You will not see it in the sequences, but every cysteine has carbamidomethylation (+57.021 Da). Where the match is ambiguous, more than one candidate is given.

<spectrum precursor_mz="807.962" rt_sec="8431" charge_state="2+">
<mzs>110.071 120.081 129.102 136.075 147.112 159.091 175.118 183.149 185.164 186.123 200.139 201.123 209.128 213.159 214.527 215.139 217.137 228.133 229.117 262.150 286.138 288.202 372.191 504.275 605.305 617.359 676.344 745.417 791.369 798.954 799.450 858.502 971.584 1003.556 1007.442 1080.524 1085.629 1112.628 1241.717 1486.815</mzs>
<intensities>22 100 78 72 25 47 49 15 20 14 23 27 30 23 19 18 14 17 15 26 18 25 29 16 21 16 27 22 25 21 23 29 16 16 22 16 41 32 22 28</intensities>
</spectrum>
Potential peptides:
- KGSTGVNLLQLLESR (prob. 0.99)
PTMs: none
Molecular formula: C69H123N21O23
Theoretical neutral mass: 1613.9101 Da
Intensity explained: 29%
Bond coverage: 11 of 14
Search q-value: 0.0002
Observed mass: 1613.909 Da
Residues the ladder does not order: S3-T4, G5-V6, L12-E13
Peak assignments:
y1 175.118
b2 186.123
y2 262.150
y4 504.275
y5 617.359
y6 745.417
p-H2O++ 798.954
p-NH3++ 799.450
y7 858.502
y8 971.584
y9 1085.629
y11 1241.717
y14 1486.815

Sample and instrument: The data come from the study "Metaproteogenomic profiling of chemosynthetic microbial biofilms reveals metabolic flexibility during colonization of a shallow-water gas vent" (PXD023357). Proteins were digested with trypsin.